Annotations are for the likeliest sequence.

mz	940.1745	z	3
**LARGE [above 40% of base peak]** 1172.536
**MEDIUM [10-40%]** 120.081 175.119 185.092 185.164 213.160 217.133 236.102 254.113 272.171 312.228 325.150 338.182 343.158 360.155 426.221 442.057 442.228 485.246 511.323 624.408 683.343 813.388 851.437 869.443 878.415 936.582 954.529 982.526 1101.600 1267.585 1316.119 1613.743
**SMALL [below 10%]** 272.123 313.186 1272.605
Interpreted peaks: y1 = 175.119; y2 = 338.182; y6 = 813.388; y9 = 1172.536; y14 = 1613.743; b2 = 213.160; b3 = 312.228; b6 = 511.323; b7 = 624.408; b10 = 936.582; y5-17^2 = 325.150; a2 = 185.164; int PS = 185.092; int PSS-18 = 254.113; int PSS = 272.123; int LQA = 313.186; int PSSA = 343.158; int PFD = 360.155; int PSSAV = 442.228; immonium F = 120.081
Hits:
1. IVVAGALLQAAVVPSSAVPFDFQAEYR (confidence 0.90)
Calculated monoisotopic mass: 2817.5065 Da
Precursor mass error: -1.7 ppm
Explained intensity: 64%
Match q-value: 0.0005
From protein: Deoxyribonuclease-1 (Dnase1, P21704)
Position in protein: 236-262
Species: Rattus norvegicus
Precursor neutral mass: 2817.502 Da

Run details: This one is from Rattus norvegicus. Experimental condition: method: nanoLC-MS/MS, data-dependent acquisition, label-free. Enzyme: trypsin.